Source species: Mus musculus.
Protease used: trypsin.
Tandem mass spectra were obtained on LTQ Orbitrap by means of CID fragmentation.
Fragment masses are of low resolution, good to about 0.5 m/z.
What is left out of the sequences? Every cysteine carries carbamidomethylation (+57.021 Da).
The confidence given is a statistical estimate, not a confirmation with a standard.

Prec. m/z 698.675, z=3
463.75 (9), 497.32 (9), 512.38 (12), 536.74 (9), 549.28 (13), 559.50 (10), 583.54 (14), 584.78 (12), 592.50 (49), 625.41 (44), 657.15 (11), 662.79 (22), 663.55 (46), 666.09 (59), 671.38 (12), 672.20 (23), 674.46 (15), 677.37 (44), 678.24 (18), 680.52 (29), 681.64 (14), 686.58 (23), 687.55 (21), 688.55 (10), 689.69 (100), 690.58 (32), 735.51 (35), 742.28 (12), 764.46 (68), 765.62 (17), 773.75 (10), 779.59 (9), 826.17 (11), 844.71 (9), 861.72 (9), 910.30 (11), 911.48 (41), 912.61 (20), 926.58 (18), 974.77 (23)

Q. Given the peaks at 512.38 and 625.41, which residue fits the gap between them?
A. Measured gap 113.03 versus residue mass 113.08: a match to leucine or isoleucine (L/I).

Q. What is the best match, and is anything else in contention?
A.
- KPQASLPGM[Oxidation]EQFSGACLEK | highly likely

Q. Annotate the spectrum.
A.
463.75  b9(2+)
512.38  b5
549.28  y4
592.50  b11(2+)
625.41  b6
666.09  b12(2+)
677.37  y6
678.24  y6 iso1
735.51  y13(2+)
764.46  y7
765.62  y7 iso1
773.75  b15(2+)
779.59  b8
910.30  b17(2+)
911.48  y8
912.61  y8 iso1
974.77  b18(2+) or y18-H2O(2+)

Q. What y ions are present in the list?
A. y4, y6, y7, y8 and y13.

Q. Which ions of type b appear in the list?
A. b5, b6, b8, b9, b11, b12, b15 and b17.

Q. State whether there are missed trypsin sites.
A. Zero missed sites.

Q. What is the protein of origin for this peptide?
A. Actin cross-linking family 7 (Macf1, B1ARU4), residues 3728 to 3746.